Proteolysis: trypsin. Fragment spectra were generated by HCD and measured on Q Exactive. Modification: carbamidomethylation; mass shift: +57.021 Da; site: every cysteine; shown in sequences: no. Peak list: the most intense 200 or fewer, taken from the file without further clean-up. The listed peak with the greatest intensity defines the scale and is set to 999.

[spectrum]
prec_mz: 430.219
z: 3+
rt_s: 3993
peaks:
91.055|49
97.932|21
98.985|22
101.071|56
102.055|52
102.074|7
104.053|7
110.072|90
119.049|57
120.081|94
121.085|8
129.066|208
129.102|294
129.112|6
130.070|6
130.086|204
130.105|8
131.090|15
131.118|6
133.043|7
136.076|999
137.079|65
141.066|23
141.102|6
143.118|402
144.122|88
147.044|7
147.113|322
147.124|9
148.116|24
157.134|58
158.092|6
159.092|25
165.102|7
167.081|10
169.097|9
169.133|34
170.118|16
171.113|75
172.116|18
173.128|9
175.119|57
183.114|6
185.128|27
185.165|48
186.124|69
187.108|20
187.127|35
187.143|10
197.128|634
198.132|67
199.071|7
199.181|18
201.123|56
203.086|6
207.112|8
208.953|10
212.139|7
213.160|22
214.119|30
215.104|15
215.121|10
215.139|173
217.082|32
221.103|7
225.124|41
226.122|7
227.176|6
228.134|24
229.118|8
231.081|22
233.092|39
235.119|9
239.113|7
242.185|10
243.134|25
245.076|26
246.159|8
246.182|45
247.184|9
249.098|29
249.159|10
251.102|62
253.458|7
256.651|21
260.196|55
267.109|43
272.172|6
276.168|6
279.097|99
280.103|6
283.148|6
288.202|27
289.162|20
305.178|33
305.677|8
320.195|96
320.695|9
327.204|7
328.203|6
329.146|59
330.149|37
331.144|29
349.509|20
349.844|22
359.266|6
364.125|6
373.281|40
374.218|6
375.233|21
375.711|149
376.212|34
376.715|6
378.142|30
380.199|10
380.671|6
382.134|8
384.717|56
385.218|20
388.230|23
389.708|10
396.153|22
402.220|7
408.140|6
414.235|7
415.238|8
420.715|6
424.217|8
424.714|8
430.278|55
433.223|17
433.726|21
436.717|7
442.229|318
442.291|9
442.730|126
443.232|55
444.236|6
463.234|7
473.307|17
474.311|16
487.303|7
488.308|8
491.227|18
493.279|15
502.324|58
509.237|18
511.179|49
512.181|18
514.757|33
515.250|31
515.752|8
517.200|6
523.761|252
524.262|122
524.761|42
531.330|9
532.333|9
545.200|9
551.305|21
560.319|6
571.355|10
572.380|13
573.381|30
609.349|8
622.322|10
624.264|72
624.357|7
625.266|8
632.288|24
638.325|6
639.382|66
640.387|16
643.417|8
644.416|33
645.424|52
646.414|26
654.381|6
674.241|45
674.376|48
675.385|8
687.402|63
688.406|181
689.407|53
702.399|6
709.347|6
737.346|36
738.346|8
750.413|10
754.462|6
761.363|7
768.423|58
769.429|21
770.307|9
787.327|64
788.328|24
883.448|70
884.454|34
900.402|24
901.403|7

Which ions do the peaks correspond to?
147.113 (y1), 260.196 (y2), 373.281 (y3), 187.143 (y3 2+), 502.324 (y4), 639.382 (y5), 320.195 (y5 2+), 768.423 (y6), 384.717 (y6 2+), 883.448 (y7), 442.229 (y7 2+), 523.761 (y8 2+), 349.509 (y8 3+), 243.134 (b2), 787.327 (b6), 129.102 (y1-H2O), 130.086 (y1-NH3), 242.185 (y2-H2O), 750.413 (y6-H2O), 375.711 (y6-H2O 2+), 433.223 (y7-H2O 2+), 514.757 (y8-H2O 2+), 515.250 (y8-NH3 2+), 225.124 (b2-H2O), 102.055 (a1), 215.139 (a2), 424.217 (parent-H2O 3+), 199.181 (int LL-CO), 217.082 (int DE-CO), 227.176 (int LL), 239.113 (int EH-CO), 245.076 (int DE), 249.098 (int EH-H2O), 251.102 (int YD-CO), 267.109 (int EH), 279.097 (int YD), 364.125 (int DEH-H2O), 378.142 (int EHE-H2O), 382.134 (int DEH), 396.153 (int EHE), 408.140 (int YDE), 493.279 (int HELL), 509.237 (int EHEL), 511.179 (int DEHE), 545.200 (int YDEH), 110.072 (immonium H), 136.076 (immonium Y), 131.090 (y1-NH3 13C), 137.079 (immonium Y 13C), 148.116 (y1 13C), 280.103 (int YD 13C), 320.695 (y5 2+ 13C), 349.844 (y8 3+ 13C), 376.212 (y6-H2O 2+ 13C), 376.715 (y6-H2O 2+ 13C2), 385.218 (y6 2+ 13C), 442.730 (y7 2+ 13C), 443.232 (y7 2+ 13C2), 512.181 (int DEHE 13C), 515.752 (y8-NH3 2+ 13C), 524.262 (y8 2+ 13C), 524.761 (y8 2+ 13C2), 640.387 (y5 13C), 769.429 (y6 13C), 788.328 (b6 13C), 884.454 (y7 13C)

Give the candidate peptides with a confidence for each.
#1 EIYDEHELLK (high, 99%)